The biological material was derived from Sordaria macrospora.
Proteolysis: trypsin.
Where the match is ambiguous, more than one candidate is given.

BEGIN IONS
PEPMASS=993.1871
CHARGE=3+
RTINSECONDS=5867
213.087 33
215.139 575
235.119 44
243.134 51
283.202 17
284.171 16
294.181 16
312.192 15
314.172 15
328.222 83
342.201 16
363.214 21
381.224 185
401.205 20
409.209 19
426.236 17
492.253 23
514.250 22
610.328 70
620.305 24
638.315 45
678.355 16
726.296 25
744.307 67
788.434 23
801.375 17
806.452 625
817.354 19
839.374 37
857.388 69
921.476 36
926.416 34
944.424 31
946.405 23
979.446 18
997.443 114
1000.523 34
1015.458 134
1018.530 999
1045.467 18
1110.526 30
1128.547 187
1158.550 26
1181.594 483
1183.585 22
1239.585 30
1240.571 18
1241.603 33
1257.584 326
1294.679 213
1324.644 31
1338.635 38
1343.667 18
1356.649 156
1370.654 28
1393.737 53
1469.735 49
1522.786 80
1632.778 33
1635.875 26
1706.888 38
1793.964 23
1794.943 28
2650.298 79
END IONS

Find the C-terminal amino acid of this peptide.
Lysine, written K.

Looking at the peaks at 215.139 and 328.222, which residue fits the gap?
Gap: 113.083 | Match: leucine or isoleucine (L/I) | Residue mass: 113.084

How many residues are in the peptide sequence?
It contains 27 residues.

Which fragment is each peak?
mz,ion
284.171,y2+
381.224,y3+
610.328,y5+
806.452,y7+
921.476,y8+
1018.530,y9+
1181.594,y10+
1294.679,y11+
1393.737,y12+
1522.786,y13+
1635.875,y14+
2650.298,y24+
215.139,b2+
328.222,b3+
363.214,y3-H2O+
492.253,y4-NH3+
788.434,y7-H2O+
1000.523,y9-H2O+
213.087,int(PD)
235.119,int(PH)
243.134,int(LE)
294.181,int(IPT-H2O)
312.192,int(IPT)
314.172,int(ALE)
342.201,int(LEV)
401.205,int(SALE)
409.209,int(PDPV)
426.236,int(PVTQ)
514.250,int(PTLSD)
638.315,int(PDPVTQ)

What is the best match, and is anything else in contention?
- TLIPTLSDDDLSALEVLYPDPVTQPHK: very strong

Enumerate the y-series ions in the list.
y2, y3, y5, y7, y8, y9, y10, y11, y12, y13, y14 and y24.

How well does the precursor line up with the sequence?
That is an error of +2.1 ppm, since the calculated m/z is 993.1850.

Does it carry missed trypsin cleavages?
No, none.

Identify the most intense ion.
At m/z 1018.530: y9+, corresponding to the last 9 residues (PDPVTQPHK), charge 1+.